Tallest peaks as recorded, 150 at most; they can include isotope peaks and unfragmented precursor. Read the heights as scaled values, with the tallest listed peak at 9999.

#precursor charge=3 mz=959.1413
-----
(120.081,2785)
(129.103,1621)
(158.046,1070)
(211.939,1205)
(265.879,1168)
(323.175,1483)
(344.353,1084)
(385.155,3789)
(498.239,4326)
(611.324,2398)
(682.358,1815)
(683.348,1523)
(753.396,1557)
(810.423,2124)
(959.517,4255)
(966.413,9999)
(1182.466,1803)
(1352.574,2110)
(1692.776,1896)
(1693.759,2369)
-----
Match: C[+57.0215]LQ[-17.0265]ILAAGLFLPGSVGITDPC[+57.0215]ESGNFR
Conf.: 0.40
Alternative assignments: none close
Neutral mass: 2874.402 Da
Assigned peaks: 120.081 F immonium, 385.155 b3, 498.239 b4, 611.324 b5, 682.358 b6, 753.396 b7, 810.423 b8, 966.413 y8, 1182.466 y10, 1352.574 y12, 1692.776 y16

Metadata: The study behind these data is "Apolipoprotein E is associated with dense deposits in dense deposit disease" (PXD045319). The specimen is from Homo sapiens. Conditions of this sample: material: laser-microdissected glomeruli (FFPE kidney biopsy). Enzyme used for proteolysis: trypsin.